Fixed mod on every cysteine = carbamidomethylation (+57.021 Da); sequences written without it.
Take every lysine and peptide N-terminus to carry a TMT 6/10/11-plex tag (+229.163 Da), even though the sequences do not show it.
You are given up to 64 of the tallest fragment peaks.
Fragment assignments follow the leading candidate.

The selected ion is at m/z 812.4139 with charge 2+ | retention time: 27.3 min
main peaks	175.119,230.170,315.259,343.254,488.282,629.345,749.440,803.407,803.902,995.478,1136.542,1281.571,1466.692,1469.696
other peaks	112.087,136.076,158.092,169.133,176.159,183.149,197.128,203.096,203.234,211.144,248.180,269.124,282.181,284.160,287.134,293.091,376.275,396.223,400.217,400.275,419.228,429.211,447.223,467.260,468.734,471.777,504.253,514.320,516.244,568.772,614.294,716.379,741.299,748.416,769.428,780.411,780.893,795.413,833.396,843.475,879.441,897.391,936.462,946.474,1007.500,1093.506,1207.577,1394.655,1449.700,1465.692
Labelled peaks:
175.119: y1 +R
488.282: y4 +ALE
995.478: y9
1281.571: y12 +GND
343.254: b1 +I
400.275: b2 +G
514.320: b3 +N
629.345: b4 +D
716.379: b5 +S
879.441: b6 +Y
936.462: b7 +G
1007.500: b8 +A
1136.542: b9 +E
1207.577: b10 +A
1449.700: b12 +LE
158.092: y1-NH3
287.134: y2-NH3
400.217: y3-NH3
315.259: a1
803.407: prec-H2O²⁺
803.902: prec-NH3²⁺
112.087: imm. R-NH3
136.076: imm. Y
230.170: intact tag
Interpretation: IGNDSYGAEALER 99%
Formula: C66[13C]4H111N18[15N]O25
Monoisotopic mass: 1622.8103 Da
Mass error: +1.8 ppm
Bond coverage: 11 of 12
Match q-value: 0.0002
Measured neutral mass: 1622.813 Da
Residues whose order the peaks leave open: L11-E12

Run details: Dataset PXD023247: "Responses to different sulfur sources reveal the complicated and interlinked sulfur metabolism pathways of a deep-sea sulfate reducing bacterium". Sample source (organism): Oceanidesulfovibrio marinus. Sample details: run type: fraction series; strain: CS1; material: cells. Proteins were subjected to digestion with trypsin. Fragmentation: HCD; instrument: Q Exactive Plus.